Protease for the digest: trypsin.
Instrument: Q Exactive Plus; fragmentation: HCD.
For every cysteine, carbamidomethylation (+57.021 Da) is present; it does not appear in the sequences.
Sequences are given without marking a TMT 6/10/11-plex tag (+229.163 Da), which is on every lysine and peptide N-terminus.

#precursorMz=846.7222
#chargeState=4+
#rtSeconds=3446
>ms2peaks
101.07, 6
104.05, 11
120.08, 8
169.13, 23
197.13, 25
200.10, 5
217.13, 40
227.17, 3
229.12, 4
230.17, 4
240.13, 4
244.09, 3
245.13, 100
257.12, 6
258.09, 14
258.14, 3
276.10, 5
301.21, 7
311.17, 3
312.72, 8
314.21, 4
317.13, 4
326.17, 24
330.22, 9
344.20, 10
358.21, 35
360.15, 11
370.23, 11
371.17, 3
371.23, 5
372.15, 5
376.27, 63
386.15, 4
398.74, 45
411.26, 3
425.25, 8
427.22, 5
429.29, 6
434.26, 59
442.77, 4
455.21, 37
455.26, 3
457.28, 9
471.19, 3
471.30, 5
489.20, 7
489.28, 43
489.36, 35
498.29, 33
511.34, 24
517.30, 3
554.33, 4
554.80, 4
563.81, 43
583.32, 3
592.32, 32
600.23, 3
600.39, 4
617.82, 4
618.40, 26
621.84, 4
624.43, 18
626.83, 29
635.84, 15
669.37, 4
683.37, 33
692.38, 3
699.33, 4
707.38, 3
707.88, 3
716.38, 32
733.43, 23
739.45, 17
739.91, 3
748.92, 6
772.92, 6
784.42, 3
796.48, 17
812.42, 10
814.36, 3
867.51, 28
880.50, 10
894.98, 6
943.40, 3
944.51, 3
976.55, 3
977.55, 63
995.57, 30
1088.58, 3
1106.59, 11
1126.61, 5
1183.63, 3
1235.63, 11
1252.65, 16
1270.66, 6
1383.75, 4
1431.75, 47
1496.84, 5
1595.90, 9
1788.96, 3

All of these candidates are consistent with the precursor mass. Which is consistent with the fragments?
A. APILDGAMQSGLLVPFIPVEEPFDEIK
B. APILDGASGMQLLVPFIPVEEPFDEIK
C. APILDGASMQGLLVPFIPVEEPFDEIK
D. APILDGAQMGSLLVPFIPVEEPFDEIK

The answer is D, APILDGAQMGSLLVPFIPVEEPFDEIK. The b and y ion matches total 26 for A, 25 for B, 25 for C and 28 for D.

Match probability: 99%
Assigned peaks:
  101.07 imm(Q)
  104.05 imm(M)
  120.08 imm(F)
  169.13 internal-VP-CO
  197.13 internal-VP
  200.10 internal-AQ
  217.13 internal-PF-CO
  227.17 internal-IL
  229.12 internal-LD
  230.17 whole tag
  240.13 internal-GSL-H2O
  244.09 internal-DGA
  245.13 internal-PF
  257.12 internal-GAQ
  258.09 internal-MGS-H2O
  258.14 internal-GSL
  276.10 internal-MGS
  301.21 b1+
  314.21 internal-SLL
  317.13 internal-QMG
  326.17 internal-PVE
  344.20 internal-VPF
  358.21 y4-H2O++
  360.15 internal-PFD
  371.23 internal-GSLL
  372.15 internal-DGAQ
  376.27 y1+
  455.21 internal-PVEE
  455.26 internal-PFIP
  457.28 internal-LVPF
  489.20 internal-EPFD
  489.28 y6++
  489.36 y2+
  511.34 b3+
  554.33 internal-PFIPV
  600.39 y3-H2O+
  618.40 y3+
  624.43 b4+
  683.37 internal-PFIPVE
  699.33 internal-PVEEPF
  707.38 y10-H2O++
  707.88 y10-H2O++ 13C
  716.38 y10++
  733.43 y4+
  739.45 b5+
  772.92 y11++
  796.48 b6+
  867.51 b7+
  880.50 y5+
  894.98 y13++
  944.51 y14++
  977.55 y6+
  995.57 b8+
  1088.58 y7-H2O+
  1106.59 y7+
  1126.61 b9+
  1183.63 b10+
  1235.63 y8+
  1252.65 b11-H2O+
  1270.66 b11+
  1383.75 b12+
  1431.75 y10+
  1496.84 b13+
  1595.90 b14+
  1788.96 y13+